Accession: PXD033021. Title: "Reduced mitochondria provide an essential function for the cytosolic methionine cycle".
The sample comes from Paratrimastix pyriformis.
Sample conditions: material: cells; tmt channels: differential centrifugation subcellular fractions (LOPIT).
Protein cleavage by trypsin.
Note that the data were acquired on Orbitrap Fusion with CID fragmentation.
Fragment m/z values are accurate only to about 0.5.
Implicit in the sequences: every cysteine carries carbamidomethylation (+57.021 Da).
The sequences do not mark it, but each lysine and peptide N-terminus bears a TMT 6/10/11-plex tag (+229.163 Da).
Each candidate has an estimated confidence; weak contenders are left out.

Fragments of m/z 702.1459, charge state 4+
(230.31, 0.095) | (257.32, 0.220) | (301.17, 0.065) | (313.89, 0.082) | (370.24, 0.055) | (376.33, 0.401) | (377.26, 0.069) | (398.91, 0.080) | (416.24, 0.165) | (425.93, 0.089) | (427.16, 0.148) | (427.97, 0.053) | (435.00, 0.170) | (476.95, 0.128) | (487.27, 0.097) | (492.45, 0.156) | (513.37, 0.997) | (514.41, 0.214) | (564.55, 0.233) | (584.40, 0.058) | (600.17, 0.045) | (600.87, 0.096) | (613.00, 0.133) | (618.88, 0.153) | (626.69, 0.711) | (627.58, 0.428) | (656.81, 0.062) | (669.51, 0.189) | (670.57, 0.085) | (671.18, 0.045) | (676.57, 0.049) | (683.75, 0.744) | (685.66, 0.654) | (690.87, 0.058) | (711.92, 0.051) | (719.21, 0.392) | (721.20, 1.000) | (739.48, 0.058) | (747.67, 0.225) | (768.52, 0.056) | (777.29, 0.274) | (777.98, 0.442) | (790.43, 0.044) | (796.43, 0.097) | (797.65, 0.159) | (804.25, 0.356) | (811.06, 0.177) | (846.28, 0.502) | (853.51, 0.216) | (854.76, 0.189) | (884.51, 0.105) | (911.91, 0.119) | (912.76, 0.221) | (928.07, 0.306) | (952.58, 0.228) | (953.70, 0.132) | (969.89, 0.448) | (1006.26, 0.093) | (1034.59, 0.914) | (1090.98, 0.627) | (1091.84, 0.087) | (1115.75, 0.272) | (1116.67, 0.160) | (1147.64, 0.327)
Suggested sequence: ADAPIVGVYHLAGLTDDELIHK
Conf.: 99%
Lower-ranked matches: none close
Modified residues: only the fixed ones
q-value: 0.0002
Protein: 6-deoxyerythronolide-B synthase EryA1 (PAPYR_2110, A0ABQ8UUU9)
Position in protein: 4493-4514
Neutral mass: 2804.554 Da
Matched peaks:
ion	m/z
y1	376.33
y2	513.37
y2^2	257.32
y3^2	313.89
y4	739.48
y4^2	370.24
y5^2	435.00
y6^2	492.45
y9^2	656.81
y10^2	685.66
y11^2	721.20
y13^2	846.28
y13^3	564.55
y14^3	618.88
y20^3	797.65
b1	301.17
b2	416.24
b3	487.27
b4	584.40
b6	796.43
b6^2	398.91
b7	853.51
b8	952.58
b8^2	476.95
b9	1115.75
b11^2	683.75
b12^2	719.21
b13^2	747.67
b14^2	804.25
b15^2	854.76
b16^2	911.91
b17^2	969.89
b19^2	1090.98
b21^3	811.06
y11-H2O^2	711.92
y1 M+1	377.26
y2 M+1	514.41
b8 M+1	953.70
b9 M+1	1116.67